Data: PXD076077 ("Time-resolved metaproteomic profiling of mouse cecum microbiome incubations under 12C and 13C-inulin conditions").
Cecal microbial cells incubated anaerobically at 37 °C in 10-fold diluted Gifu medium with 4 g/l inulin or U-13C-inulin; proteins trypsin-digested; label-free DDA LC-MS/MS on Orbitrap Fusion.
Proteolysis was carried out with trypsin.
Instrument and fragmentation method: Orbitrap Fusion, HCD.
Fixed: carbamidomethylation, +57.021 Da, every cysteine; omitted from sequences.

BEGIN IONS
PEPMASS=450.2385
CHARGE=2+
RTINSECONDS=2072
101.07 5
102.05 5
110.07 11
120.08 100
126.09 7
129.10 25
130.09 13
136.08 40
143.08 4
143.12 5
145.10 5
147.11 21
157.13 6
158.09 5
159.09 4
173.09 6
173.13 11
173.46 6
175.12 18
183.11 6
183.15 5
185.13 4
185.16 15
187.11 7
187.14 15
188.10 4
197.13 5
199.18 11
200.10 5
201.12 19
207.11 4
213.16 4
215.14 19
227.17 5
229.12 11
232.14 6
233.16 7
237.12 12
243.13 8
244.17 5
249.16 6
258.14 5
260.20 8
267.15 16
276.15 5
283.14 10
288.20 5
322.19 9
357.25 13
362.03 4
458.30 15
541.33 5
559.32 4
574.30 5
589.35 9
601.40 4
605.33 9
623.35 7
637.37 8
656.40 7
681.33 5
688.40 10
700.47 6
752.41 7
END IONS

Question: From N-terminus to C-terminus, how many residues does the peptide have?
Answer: The peptide is 7 residues long.

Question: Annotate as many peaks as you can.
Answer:
120.08 → F immonium
129.10 → y1-H2O
147.11 → y1
267.15 → a2
458.30 → y4
130.09 → y1-NH3
605.33 → y5
260.20 → y2
752.41 → y6
541.33 → y5-CH4SO

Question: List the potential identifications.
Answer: FFM(+15.99)PTLK
Probability: 0.99

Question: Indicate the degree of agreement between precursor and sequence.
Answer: Referenced to the computed m/z of 450.2384, the error is +0.2 ppm.

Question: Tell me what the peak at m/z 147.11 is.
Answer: Identity of m/z 147.11: y1 - the last residue (K), charge 1+.

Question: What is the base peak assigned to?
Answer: The peak at m/z 120.08 is F immonium: the immonium ion of phenylalanine.

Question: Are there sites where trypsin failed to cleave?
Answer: Zero missed sites.